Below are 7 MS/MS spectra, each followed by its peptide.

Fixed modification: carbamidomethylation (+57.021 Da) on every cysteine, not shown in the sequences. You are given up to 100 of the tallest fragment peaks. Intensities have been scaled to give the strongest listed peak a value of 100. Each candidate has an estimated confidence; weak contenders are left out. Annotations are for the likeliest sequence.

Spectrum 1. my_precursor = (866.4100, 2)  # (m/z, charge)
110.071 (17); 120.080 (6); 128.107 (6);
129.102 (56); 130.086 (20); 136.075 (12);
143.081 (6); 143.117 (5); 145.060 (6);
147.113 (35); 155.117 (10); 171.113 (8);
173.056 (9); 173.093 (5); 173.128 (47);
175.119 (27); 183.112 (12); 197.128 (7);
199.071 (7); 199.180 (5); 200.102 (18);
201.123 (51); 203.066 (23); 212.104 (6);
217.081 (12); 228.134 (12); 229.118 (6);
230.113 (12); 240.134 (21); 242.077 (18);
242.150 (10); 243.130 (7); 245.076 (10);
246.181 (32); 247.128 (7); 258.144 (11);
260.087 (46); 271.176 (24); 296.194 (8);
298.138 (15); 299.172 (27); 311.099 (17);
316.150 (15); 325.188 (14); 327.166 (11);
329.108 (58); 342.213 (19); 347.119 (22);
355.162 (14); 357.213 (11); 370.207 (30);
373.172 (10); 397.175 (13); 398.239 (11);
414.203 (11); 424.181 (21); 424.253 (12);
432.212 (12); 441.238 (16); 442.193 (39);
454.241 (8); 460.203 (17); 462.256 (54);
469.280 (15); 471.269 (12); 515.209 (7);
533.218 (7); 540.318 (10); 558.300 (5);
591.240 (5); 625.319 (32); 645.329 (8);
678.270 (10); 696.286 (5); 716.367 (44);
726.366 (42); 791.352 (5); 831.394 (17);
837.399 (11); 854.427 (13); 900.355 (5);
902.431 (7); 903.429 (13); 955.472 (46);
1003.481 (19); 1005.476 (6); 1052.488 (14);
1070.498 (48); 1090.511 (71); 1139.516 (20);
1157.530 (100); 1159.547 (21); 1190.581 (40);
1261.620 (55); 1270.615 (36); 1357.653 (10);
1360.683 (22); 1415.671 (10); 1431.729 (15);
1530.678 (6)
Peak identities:
y1+ +K 147.113
y2+ +V 246.181
y4+ +SE 462.256
y5+ +Y 625.319
y6+ +T 726.366
y7+ +Q 854.427
y8+ +T 955.472
y9+ +D 1070.498
y10+ +S 1157.530
y11+ +L 1270.615
y12+ +S 1357.653
b2+ +IS 201.123
b3+ +D 316.150
b4+ +G 373.172
b5+ +S 460.203
y1-H2O+ 129.102
y1-NH3+ 130.086
y3-H2O+ 357.213
y7-NH3+ 837.399
y9-H2O+ 1052.488
y10-H2O+ 1139.516
b2-H2O+ 183.112
b3-H2O+ 298.138
b4-H2O+ 355.162
b5-H2O+ 442.193
a2+ 173.128
GSL-H2O internal 240.134
SDG-H2O internal 242.077
GSL internal 258.144
SDG internal 260.087
SDGS internal 347.119
imm Y 136.075
Peptide candidates:
* ISDGSLSDTQTYSEVK as its M+2 isotope (almost certain, 99%)
Formula: C72H116N18O31
Bond coverage: 13 of 15
Observed mass: 1730.805 Da (M+2 peak)

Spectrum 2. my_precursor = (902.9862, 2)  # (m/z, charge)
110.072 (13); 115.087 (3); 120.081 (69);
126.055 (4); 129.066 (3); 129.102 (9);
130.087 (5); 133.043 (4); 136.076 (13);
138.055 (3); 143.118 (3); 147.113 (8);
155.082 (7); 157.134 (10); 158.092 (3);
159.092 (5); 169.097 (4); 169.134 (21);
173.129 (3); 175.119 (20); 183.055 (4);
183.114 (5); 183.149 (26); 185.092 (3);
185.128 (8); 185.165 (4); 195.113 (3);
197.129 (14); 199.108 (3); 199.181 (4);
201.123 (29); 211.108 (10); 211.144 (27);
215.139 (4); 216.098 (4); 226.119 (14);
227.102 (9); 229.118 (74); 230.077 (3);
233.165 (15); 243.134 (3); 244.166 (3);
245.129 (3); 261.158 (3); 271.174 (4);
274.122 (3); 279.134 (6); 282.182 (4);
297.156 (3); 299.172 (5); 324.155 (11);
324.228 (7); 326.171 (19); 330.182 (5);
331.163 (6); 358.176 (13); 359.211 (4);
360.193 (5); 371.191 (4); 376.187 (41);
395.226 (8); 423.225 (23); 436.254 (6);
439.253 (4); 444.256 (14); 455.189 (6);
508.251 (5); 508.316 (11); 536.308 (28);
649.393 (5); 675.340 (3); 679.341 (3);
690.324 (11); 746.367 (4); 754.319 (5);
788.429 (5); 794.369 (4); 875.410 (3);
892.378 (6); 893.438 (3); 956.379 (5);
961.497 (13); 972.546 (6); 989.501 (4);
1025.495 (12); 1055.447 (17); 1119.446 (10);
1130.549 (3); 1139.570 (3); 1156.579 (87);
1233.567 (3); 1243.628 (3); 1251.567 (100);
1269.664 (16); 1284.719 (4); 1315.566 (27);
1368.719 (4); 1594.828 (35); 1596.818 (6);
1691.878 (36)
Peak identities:
y1+ +R 175.119
y6+ 746.367
y7+ +E 875.410
y10+ +PAL 1156.579
y11+ +I 1269.664
y14+ +PEV 1594.828
y15+ +P 1691.878
b2+ +IP 211.144
b5+ +PEV 536.308
b6+ +I 649.393
y1-NH3+ 158.092
a2+ 183.149
a5+ 508.316
IPA internal 282.182
PPE internal 324.155
PEV internal 326.171
PPEV internal 423.225
PEVI internal 439.253
imm C(cam) 133.043
Peptide candidates:
* IPPEVIPALENCLPSR (almost certain, 99%)
Formula: C80H133N21O24S
Error: +1.4 ppm
Bond coverage: 7 of 15
Observed mass: 1803.958 Da

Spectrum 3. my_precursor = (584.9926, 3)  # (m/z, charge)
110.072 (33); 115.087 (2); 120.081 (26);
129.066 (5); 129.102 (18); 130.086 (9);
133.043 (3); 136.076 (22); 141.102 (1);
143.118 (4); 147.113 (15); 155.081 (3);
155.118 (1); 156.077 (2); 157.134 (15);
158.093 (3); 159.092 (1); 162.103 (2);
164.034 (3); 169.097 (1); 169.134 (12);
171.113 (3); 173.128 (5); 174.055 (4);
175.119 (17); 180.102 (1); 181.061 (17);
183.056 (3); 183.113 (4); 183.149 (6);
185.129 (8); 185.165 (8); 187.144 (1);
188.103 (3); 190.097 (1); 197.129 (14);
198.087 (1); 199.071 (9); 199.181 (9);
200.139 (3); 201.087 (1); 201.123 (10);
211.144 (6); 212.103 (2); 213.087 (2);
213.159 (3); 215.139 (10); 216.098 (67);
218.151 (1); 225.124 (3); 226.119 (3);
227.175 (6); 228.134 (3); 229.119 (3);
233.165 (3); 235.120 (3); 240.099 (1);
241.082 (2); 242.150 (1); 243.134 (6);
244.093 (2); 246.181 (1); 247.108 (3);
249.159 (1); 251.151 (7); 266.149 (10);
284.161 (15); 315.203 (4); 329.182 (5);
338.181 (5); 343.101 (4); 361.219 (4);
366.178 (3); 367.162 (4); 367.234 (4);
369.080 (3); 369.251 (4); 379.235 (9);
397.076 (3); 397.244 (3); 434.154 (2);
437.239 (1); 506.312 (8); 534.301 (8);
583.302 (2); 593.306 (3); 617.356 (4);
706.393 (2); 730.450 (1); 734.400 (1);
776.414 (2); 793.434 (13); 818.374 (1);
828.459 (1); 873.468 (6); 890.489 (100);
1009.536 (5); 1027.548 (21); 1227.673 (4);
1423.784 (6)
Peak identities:
y1+ +R 175.119
y4+ +FFN 583.302
y6+ +PL 793.434
y7+ +P 890.489
y8+ +H 1027.548
y10+ +SI 1227.673
y12+ +PV 1423.784
b2+ +SQ 216.098
b3+ +L 329.182
y1-NH3+ 158.093
y6-NH3+ 776.414
y7-NH3+ 873.468
y7-NH3++ 437.239
b2-H2O+ 198.087
b2-NH3+ 199.071
a2+ 188.103
PV-CO internal 169.134
SI-CO internal 173.128
SI-H2O internal 183.113
LP-CO internal 183.149
PV internal 197.129
SI internal 201.123
LP internal 211.144
HP internal 235.120
QL internal 242.150
IH internal 251.151
PVS-H2O internal 266.149
PVS internal 284.161
SIH internal 338.181
LPVS internal 397.244
PVSIH internal 534.301
imm H 110.072
imm F 120.081
Peptide candidates:
* SQLPVSIHPPLFFNR as its M+1 isotope (almost certain, 99%)
Formula: C83H126N22O20
Bond coverage: 8 of 14
Observed mass: 1751.956 Da (M+1 peak)

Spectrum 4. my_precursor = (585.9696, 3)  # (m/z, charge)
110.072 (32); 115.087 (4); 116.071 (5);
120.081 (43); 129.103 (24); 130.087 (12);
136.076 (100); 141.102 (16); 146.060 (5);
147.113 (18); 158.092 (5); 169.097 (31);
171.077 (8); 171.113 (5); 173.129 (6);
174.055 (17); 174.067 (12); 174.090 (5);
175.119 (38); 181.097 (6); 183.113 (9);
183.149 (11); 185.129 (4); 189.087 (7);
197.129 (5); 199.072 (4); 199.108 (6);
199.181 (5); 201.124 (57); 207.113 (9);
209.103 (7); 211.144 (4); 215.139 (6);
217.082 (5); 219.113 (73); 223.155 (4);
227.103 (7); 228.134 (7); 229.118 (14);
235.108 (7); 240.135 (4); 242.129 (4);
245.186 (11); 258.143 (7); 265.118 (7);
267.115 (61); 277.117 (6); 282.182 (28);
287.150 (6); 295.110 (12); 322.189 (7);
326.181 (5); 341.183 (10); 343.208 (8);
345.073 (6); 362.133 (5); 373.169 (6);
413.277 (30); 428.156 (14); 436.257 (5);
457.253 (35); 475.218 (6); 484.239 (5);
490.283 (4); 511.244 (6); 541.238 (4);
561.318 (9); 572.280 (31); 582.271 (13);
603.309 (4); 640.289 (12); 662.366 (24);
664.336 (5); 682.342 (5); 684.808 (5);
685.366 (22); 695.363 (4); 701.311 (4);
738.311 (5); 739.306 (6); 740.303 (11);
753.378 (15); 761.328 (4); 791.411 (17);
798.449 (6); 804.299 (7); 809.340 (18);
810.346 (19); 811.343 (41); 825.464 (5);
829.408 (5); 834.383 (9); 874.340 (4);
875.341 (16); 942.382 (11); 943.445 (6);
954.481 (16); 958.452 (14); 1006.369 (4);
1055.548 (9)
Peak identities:
y1+ +R 175.119
y3+ +PA 343.208
y4+ +N 457.253
y5+ +N[Deamidated] 572.280
y6+ +L 685.366
y7+ +I 798.449
b2+ +KE 258.143
b4+ +PE 484.239
b6+ +PT 682.342
b7+ +F 829.408
b8+ +E 958.452
y1-NH3+ 158.092
y3-NH3+ 326.181
b2-H2O+ 240.135
b3-H2O++ 169.097
b6-H2O+ 664.336
EPTF internal 475.218
PEPTFE internal 701.311
imm F 120.081
Peptide candidates:
* KEPEPTFEILN[Deamidated]NPAR (almost certain, 98%)
Formula: C78H122N20O26
Error: +1.7 ppm
Bond coverage: 10 of 14
Observed mass: 1754.887 Da

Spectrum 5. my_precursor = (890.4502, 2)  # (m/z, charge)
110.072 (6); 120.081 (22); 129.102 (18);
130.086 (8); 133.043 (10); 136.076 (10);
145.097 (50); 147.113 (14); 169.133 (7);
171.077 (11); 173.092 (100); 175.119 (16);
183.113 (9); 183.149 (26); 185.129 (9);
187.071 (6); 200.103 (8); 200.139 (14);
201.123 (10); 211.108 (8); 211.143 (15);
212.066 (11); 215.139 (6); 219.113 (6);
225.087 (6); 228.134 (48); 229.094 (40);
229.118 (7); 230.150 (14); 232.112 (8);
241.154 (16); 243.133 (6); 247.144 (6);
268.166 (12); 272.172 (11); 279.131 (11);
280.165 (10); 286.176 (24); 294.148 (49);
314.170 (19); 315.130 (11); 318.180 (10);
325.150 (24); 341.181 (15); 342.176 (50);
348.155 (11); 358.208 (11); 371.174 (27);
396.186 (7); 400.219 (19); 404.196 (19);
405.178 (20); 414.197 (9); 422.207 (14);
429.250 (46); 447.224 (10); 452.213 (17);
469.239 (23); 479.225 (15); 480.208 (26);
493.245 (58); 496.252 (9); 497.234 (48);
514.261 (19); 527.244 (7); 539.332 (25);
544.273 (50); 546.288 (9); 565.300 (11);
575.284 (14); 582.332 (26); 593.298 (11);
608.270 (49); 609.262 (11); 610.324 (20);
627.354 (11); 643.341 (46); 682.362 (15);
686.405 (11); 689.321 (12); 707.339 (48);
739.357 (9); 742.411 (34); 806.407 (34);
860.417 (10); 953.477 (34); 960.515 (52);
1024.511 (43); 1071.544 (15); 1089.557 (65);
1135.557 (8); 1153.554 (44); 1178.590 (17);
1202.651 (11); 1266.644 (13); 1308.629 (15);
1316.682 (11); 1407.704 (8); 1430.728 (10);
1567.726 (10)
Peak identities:
y1+ +K 147.113
y2+ +M[Oxidation] 294.148
y3+ +Q 422.207
y4+ +A 493.245
y5+ +D 608.270
y6+ +V 707.339
y7+ +V 806.407
y8+ +F 953.477
y9+ +A 1024.511
y10+ +E 1153.554
y11+ +L 1266.644
b2+ +TA 173.092
b3+ +L 286.176
b4+ +N 400.219
b5+ +N 514.261
y1-H2O+ 129.102
y1-NH3+ 130.086
y2-CH4SO+ 230.150
y3-CH4SO+ 358.208
y3-H2O+ 404.196
y3-NH3+ 405.178
y5-CH4SO+ 544.273
y6-CH4SO+ 643.341
y7-CH4SO+ 742.411
y9-CH4SO+ 960.515
y10-CH4SO+ 1089.557
y12-CH4SO+ 1316.682
y13-CH4SO+ 1430.728
b3-H2O+ 268.166
b5-H2O+ 496.252
b5-NH3+ 497.234
b6-NH3+ 610.324
b7-NH3+ 739.357
a2+ 145.097
LEA internal 314.170
DAQ internal 315.130
AFV internal 318.180
LNN internal 342.176
EAF internal 348.155
VDAQ internal 414.197
EAFV internal 447.224
imm F 120.081
Peptide candidates:
* TALNNLEAFVVDAQM[Oxidation]K (almost certain, 99%)
Formula: C77H126N20O26S
Error: -0.8 ppm
Bond coverage: 14 of 15
Observed mass: 1778.886 Da

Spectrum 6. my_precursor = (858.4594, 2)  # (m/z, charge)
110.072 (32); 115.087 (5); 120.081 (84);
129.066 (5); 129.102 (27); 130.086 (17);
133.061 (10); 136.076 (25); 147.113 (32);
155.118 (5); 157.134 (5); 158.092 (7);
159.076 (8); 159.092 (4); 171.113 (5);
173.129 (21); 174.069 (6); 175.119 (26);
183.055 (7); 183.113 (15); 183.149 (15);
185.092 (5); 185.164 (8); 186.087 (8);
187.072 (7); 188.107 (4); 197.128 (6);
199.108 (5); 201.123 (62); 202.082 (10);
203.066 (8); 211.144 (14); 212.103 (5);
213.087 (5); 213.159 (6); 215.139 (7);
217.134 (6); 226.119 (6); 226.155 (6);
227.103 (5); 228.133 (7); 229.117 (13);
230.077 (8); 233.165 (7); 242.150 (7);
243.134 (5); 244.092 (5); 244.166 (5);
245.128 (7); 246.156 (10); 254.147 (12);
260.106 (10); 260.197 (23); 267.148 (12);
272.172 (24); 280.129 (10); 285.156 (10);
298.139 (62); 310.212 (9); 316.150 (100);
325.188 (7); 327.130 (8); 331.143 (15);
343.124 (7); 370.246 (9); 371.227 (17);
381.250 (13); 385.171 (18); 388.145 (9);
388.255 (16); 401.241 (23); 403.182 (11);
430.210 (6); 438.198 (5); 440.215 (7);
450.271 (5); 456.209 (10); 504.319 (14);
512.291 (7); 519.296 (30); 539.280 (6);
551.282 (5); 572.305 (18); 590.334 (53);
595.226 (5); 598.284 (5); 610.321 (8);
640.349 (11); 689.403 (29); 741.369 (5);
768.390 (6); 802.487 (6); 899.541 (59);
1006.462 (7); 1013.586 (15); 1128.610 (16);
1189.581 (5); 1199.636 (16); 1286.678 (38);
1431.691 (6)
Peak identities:
y1+ +K 147.113
y2+ +I 260.197
y3+ +Q 388.255
y4+ +M 519.296
y5+ +A 590.334
y6+ +V 689.403
y7+ +I 802.487
y8+ +P 899.541
y8++ 450.271
y9+ +N 1013.586
y10+ +D 1128.610
y11+ +A 1199.636
y12+ +S 1286.678
b2+ +IS 201.123
b3+ +D 316.150
y1-H2O+ 129.102
y1-NH3+ 130.086
y3-H2O+ 370.246
y3-NH3+ 371.227
b2-H2O+ 183.113
b3-H2O+ 298.139
a2+ 173.129
SA internal 159.076
VA internal 171.113
PI-CO internal 183.149
IV-CO internal 185.164
AD internal 187.072
DN-CO internal 202.082
SD internal 203.066
PI internal 211.144
NP internal 212.103
IV internal 213.159
DI internal 229.117
DN internal 230.077
QI internal 242.150
MQ internal 260.106
PIV internal 310.212
NPI internal 325.188
DNP internal 327.130
AMQ internal 331.143
PIVA internal 381.250
SADN internal 388.145
SDIS internal 403.182
VAMQ internal 430.210
DNPI internal 440.215
PIVAM internal 512.291
PIVAMQ internal 640.349
Peptide candidates:
* ISDISADNPIVAMQIK as its M+1 isotope (almost certain, 99%)
Formula: C74H127N19O25S
Bond coverage: 14 of 15
Observed mass: 1714.904 Da (M+1 peak)

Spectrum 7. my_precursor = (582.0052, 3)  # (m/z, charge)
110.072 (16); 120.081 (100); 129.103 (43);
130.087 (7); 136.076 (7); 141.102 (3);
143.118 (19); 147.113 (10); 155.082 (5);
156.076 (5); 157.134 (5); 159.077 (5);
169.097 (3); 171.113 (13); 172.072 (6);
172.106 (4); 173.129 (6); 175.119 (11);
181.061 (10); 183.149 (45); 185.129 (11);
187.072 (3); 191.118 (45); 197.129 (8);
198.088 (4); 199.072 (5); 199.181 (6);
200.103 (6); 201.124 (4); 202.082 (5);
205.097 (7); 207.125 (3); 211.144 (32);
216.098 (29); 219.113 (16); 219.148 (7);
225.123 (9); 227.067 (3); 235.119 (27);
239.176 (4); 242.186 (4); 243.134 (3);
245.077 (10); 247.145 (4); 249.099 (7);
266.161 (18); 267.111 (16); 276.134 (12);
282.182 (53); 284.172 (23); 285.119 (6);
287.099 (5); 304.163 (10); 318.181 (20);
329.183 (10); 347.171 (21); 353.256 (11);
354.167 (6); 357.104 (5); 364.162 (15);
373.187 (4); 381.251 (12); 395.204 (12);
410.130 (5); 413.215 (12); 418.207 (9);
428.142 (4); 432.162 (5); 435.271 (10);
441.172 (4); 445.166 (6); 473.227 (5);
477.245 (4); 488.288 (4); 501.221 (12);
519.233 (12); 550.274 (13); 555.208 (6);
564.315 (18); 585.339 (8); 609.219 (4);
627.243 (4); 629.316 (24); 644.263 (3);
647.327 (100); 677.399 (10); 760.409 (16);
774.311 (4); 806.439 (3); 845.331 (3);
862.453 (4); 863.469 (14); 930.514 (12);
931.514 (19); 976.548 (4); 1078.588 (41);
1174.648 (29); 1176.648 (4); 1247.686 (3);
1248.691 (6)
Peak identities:
y1+ +R 175.119
y3+ +LF 435.271
y4+ +E 564.315
y5+ +I 677.399
y6+ +E 806.439
y7+ +G 863.469
y8+ +L 976.548
y10+ +PT 1174.648
b2+ +SQ 216.098
b3+ +L 329.183
b2-H2O+ 198.088
b2-NH3+ 199.072
imm F 120.081
Peptide candidates:
* SQLLKPTLGEIELFR (almost certain, 99%)
Formula: C80H134N20O23
Error: +0.4 ppm
Bond coverage: 10 of 14
Observed mass: 1742.994 Da

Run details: The study covers Spodoptera frugiperda and Trichoplusia ni. Proteins were subjected to digestion with trypsin. The software merged each recognised isotope cluster into one peak at charge 1.